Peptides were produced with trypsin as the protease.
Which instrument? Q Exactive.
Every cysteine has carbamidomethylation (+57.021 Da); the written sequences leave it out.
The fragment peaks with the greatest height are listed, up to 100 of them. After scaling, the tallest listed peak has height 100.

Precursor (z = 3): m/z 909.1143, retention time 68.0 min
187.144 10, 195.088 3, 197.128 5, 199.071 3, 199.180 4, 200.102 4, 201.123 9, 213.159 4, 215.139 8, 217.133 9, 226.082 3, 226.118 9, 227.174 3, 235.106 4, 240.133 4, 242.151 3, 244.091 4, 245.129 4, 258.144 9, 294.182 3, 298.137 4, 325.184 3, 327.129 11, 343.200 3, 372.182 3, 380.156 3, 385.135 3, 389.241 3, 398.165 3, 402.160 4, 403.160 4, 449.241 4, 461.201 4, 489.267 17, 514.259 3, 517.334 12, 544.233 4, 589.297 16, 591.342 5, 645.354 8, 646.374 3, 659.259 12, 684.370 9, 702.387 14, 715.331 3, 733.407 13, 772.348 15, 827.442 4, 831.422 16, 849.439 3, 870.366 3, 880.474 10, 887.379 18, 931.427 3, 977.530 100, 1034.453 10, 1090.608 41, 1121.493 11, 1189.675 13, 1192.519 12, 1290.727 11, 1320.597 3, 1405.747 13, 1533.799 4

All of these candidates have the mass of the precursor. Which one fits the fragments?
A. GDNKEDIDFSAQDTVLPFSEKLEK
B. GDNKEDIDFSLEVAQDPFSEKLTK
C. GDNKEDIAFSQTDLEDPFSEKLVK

Answer: A
Matched b and y ions by option: 19 for A, 6 for B and 3 for C.

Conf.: almost certain, 99%
Identified fragments:
977.530	y8
1090.608	y9
887.379	b8
489.267	y8(2+)
589.297	int PFSEK
772.348	b7
1405.747	y12
733.407	y6
1189.675	y10
1192.519	b11
659.259	b6
517.334	y4
1121.493	b10
1290.727	y11
1034.453	b9
880.474	y7
217.133	int PF-CO
201.123	int TV
258.144	y2-H2O
245.129	int PF
235.106	int FS
461.201	int PFSE
200.102	int AQ
244.091	int QD
1533.799	y13
544.233	b5
402.160	int SAQD
213.159	int VL
646.374	y5
398.165	b4-NH3
389.241	y3